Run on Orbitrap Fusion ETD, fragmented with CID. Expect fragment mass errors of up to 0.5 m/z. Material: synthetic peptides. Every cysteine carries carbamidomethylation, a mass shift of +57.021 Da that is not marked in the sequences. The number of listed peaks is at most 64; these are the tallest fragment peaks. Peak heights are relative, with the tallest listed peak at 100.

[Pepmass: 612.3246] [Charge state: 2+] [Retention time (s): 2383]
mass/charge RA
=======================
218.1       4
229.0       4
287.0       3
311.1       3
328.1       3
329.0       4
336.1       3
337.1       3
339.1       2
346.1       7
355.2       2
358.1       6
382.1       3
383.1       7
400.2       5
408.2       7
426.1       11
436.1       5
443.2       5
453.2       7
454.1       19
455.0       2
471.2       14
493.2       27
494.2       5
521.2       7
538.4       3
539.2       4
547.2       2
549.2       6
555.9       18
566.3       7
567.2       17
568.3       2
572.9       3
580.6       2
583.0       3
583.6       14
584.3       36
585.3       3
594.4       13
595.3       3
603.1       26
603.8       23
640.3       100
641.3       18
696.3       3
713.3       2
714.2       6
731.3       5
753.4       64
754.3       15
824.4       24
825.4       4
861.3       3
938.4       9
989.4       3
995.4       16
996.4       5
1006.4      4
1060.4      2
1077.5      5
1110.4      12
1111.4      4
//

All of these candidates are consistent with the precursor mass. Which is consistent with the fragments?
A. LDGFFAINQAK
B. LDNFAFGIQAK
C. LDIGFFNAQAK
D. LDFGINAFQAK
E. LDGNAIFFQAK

LDGNAIFFQAK (E). Matched b and y ion counts: 12 for A, 8 for B, 9 for C, 10 for D and 17 for E.

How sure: 99%
Peaks accounted for:
218.1	y2
229.0	b2
328.1	y3-H2O
329.0	y3-NH3
346.1	y3
382.1	b4-H2O
383.1	b4-NH3
400.2	b4
443.2	a5
453.2	b5-H2O
454.1	b5-NH3
455.0	b5-NH3 iso1
471.2	b5
493.2	y4
494.2	y4 iso1
555.9	y10^2+
566.3	b6-H2O
567.2	b6-NH3
568.3	b6-NH3 iso1
584.3	b6
585.3	b6 iso1
603.1	precursor-H2O^2+
640.3	y5
641.3	y5 iso1
713.3	b7-H2O
714.2	b7-NH3
731.3	b7
753.4	y6
754.3	y6 iso1
824.4	y7
825.4	y7 iso1
861.3	b8-NH3
938.4	y8
989.4	b9-NH3
995.4	y9
996.4	y9 iso1
1006.4	b9
1060.4	b10-NH3
1077.5	b10
1110.4	y10
1111.4	y10 iso1